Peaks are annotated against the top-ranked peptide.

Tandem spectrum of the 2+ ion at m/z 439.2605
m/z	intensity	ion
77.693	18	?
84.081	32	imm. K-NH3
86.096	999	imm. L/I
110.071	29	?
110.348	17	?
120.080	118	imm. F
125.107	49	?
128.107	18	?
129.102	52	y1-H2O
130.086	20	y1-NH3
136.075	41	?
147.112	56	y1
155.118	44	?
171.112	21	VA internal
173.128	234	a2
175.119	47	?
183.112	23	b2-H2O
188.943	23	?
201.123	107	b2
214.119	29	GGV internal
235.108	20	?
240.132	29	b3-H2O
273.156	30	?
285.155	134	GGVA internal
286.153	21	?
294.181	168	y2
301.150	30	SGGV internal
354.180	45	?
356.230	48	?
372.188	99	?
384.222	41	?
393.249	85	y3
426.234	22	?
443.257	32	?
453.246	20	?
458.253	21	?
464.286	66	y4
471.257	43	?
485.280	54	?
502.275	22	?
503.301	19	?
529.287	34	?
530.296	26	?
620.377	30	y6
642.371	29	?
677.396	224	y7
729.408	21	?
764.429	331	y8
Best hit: LSGGVAVFK (confidence 0.99)
Modifications: none; Monoisotopic mass: 876.5069 Da; Mass error: -0.5 ppm; Cleavages seen: 7 of 8; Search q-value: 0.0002; Order not fixed by the main ion series: G4-V5

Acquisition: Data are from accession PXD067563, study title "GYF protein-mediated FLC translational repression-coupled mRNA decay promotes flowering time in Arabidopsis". The material is from Arabidopsis thaliana. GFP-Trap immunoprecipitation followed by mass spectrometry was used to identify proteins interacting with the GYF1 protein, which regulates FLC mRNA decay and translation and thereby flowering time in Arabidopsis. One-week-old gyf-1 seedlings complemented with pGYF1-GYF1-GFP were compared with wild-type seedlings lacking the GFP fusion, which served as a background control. Conditions of this sample: material: seedlings; time: 1 week old; genotype: wild type; treatment: GFP-Trap pull-down; extract: GFP-Trap immunoprecipitate, on-bead digest. Enzyme: trypsin. Fragmentation was carried out by HCD, with Orbitrap Eclipse as the instrument.